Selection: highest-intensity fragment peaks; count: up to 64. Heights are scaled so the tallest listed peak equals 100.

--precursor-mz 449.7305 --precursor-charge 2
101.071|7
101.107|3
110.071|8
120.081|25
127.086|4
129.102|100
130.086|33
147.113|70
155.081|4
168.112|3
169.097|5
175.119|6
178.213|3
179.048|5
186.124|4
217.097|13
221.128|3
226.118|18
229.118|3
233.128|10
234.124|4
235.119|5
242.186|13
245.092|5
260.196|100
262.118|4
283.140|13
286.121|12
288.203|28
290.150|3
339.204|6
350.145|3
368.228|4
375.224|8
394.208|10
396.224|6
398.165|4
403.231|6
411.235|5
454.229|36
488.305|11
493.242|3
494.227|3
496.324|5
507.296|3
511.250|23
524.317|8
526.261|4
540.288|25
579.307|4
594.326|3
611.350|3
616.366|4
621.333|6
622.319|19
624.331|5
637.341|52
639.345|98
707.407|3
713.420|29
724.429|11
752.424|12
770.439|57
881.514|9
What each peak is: y1 +R at 175.119, y2 +I at 288.203, y3 +D at 403.231, y4 +H at 540.288, y5 +P at 637.341, b2 +FN at 262.118, b2-17 at 245.092, a2 at 234.124, immonium H at 110.071, immonium F at 120.081
Proposed peptide: FNPHDIR
Estimated confidence: probable, 95%
Formula: C40H59N13O11
Precursor mass error: +0.8 ppm
Matched intensity: 16%
Bond coverage: 5 of 6
Neutral mass: 897.446 Da

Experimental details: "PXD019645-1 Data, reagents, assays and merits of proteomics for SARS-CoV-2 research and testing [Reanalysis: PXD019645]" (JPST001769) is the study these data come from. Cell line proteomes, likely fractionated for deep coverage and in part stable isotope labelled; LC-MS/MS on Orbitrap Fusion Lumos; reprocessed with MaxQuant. The peptides result from digestion with trypsin. Acquired on Orbitrap Fusion Lumos.